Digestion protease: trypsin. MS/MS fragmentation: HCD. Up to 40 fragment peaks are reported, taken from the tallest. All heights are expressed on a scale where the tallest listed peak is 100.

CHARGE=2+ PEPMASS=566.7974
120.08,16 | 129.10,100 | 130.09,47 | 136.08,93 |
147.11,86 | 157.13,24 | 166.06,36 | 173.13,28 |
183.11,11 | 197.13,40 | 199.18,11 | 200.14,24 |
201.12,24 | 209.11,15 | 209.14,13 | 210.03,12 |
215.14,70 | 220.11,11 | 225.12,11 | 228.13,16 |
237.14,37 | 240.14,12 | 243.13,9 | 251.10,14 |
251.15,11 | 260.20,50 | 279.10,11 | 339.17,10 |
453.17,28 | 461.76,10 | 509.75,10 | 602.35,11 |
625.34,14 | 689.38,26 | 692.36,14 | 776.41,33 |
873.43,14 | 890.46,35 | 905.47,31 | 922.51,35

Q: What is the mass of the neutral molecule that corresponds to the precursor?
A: 1131.580 Da, i.e. (m/z − 1.00728) × 2.

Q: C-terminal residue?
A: It is lysine (K).

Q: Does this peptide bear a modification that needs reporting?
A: No, none.

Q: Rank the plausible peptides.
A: ELNSSDNIIK
Conf.: near certain, 99%
Not ruled out: n/a

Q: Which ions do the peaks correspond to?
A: 147.11 is y1; 260.20 is y2; 602.35 is y5; 689.38 is y6; 776.41 is y7; 890.46 is y8; 243.13 is b2; 129.10 is y1-H2O; 130.09 is y1-NH3; 873.43 is y8-NH3; 225.12 is b2-H2O; 339.17 is b3-H2O; 215.14 is a2

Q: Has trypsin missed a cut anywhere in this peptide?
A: There are none.

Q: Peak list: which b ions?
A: b2.

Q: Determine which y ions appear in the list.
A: y1, y2, y5, y6, y7 and y8.

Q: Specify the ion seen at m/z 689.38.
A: m/z 689.38 is due to y6, that is, the last 6 residues (SDNIIK), charge 1+.